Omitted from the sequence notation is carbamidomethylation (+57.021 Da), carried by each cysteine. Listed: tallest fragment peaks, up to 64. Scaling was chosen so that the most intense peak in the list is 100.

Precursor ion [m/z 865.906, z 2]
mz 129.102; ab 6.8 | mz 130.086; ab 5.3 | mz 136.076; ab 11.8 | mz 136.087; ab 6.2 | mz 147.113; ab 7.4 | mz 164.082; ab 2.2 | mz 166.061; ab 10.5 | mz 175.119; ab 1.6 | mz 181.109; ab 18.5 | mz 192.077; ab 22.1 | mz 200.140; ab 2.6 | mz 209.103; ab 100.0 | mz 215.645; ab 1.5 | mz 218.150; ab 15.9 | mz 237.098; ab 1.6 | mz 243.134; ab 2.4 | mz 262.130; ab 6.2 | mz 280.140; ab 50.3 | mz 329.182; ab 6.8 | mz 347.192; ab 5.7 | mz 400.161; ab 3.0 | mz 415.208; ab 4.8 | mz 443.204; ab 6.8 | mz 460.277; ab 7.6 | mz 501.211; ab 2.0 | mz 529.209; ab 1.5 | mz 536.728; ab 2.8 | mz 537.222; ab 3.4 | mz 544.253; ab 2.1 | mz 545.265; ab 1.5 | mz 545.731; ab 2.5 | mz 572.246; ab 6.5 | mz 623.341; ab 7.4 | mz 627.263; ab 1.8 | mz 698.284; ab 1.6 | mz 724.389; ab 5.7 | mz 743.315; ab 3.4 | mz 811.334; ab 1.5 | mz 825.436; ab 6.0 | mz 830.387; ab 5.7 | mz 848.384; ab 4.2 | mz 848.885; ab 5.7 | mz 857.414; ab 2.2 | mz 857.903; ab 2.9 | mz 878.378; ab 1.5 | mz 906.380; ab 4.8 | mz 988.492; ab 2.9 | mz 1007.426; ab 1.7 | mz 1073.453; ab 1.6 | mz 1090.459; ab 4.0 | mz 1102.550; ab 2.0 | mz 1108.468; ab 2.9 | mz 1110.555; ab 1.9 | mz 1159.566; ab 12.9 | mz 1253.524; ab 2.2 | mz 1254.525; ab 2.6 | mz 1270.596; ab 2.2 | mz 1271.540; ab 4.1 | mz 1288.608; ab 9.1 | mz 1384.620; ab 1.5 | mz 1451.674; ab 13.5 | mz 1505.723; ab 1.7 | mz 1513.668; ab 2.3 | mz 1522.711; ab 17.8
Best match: AHAYEGNYTTYLEAK [near certain]
Modifications: none; Calculated mass: 1729.7948 Da; Species: Frankia alni; Neutral mass: 1729.797 Da; Residues the ladder does not order: none
Interpreted peaks: 209.103 b2 | 280.140 b3 | 181.109 a2 | 1522.711 y13 | 218.150 y2 | 1451.674 y12 | 1159.566 y10 | 136.076 imm Y | 1288.608 y11 | 460.277 y4 | 147.113 y1 | 623.341 y5 | 443.204 b4 | 329.182 y3-H2O | 129.102 y1-H2O | 572.246 b5 | 262.130 b3-H2O | 825.436 y7 | 724.389 y6 | 347.192 y3 | 830.387 y14(2+) | 130.086 y1-NH3 | 415.208 a4 | 906.380 b8 | 1271.540 b11 | 1090.459 b10-H2O | 743.315 b7 | 1108.468 b10 | 988.492 y8 | 1254.525 b11-H2O+i | 200.140 y2-H2O | 545.731 b10-H2O(2+) | 243.134 internal-LE | 1513.668 b13 | 1253.524 b11-H2O | 1270.596 y11-H2O | 544.253 a5 | 1102.550 y9 | 501.211 internal-HAYE | 627.263 b11-H2O(2+) | 1007.426 b9 | 1384.620 b12 | 878.378 a8

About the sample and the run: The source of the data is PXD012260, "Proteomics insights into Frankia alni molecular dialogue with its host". Species sampled: Frankia alni ACN14a. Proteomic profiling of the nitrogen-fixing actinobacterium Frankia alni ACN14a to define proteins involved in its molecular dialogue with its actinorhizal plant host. Experimental condition: strain: ACN14a. The digest was prepared with trypsin. Source instrument: Q Exactive.